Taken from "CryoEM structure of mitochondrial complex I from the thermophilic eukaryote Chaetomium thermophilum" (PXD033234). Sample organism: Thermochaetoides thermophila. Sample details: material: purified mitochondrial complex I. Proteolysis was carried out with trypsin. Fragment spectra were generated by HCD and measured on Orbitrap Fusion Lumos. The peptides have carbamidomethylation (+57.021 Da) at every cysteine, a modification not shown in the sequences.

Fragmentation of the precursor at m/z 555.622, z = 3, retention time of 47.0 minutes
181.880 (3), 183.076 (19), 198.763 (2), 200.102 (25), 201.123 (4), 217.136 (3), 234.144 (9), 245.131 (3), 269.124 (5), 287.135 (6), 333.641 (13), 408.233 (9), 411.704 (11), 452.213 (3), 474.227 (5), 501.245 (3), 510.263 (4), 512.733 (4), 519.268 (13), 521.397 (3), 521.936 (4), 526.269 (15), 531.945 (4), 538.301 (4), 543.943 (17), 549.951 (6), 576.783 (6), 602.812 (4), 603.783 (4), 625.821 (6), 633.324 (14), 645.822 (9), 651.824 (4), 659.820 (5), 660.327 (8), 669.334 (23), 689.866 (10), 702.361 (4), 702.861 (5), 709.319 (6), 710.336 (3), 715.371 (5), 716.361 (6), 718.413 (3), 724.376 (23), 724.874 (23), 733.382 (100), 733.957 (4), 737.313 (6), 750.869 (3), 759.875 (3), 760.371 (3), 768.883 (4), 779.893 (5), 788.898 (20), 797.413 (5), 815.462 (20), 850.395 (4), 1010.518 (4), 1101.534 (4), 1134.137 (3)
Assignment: AQSIIDALPGSNLLSK plus a calcium ion in place of two protons (+37.947 Da), site not determined
Certainty: probable
Close rivals: none close
Protein's organism: Chaetomium thermophilum | Observed mass: 1663.844 Da
Annotated peaks: 183.076 is b2-NH3; 200.102 is b2; 201.123 is internal-SI; 234.144 is y2; 269.124 is b3-H2O; 287.135 is b3; 408.233 is y8 2+; 531.945 is y15 3+; 549.951 is precursor-NH3 3+; 576.783 is y11 2+; 633.324 is y12 2+; 689.866 is y13 2+; 709.319 is a7; 718.413 is y7; 724.376 is y14-H2O 2+; 724.874 is y14-NH3 2+; 733.382 is y14 2+; 737.313 is b7; 788.898 is y15-NH3 2+; 797.413 is y15 2+; 815.462 is y8; 850.395 is b8